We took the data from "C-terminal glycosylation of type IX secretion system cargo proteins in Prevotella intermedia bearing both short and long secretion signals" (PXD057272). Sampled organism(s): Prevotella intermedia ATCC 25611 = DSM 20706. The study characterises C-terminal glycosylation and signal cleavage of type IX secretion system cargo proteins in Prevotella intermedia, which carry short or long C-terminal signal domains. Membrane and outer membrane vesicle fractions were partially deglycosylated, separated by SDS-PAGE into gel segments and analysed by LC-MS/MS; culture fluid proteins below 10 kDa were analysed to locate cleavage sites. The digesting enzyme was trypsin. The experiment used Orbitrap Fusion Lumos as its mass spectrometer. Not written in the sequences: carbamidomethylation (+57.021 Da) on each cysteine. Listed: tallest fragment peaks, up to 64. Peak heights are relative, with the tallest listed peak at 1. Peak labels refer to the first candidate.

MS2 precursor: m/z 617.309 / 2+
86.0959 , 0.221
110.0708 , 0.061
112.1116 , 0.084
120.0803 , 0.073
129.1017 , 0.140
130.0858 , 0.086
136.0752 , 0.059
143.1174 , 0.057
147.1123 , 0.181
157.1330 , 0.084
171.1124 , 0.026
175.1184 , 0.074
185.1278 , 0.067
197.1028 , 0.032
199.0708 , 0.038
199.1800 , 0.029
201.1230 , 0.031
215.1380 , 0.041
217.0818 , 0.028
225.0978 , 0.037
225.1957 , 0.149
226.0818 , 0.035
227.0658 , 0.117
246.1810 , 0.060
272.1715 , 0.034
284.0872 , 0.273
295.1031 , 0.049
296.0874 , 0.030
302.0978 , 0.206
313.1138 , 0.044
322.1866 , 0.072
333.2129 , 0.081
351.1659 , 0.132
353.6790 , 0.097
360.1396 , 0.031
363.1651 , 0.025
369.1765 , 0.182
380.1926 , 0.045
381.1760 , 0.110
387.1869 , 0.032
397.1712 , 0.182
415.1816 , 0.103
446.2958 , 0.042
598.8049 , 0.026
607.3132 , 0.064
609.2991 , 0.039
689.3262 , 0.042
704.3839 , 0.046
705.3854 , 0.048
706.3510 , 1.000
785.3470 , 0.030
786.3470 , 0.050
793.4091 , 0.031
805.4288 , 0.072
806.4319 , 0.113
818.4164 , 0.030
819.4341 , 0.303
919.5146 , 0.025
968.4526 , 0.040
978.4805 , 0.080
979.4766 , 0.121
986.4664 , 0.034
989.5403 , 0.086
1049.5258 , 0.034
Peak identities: 175.1184 y1+ +R, 322.1866 y2+ +F, 609.2991 y5+ +ASE, 706.3510 y6+ +P, 353.6790 y6++, 819.4341 y7+ +I, 989.5403 y9+ +GI, 302.0978 b3+ +(ac)-SDG, 415.1816 b4+ +I, 689.3262 y6-NH3+, 227.0658 b2-H2O+, 284.0872 b3-H2O+, 397.1712 b4-H2O+, 607.3132 b6-H2O+, 217.0818 a2+, 387.1869 a4+, 143.1174 internal GI-CO, 171.1124 internal GI, 86.0959 imm(L/I), 120.0803 imm(F)
Putative peptide: (ac)-SDGIIPASEFR (confidence 0.80)
Observed mass: 1232.603 Da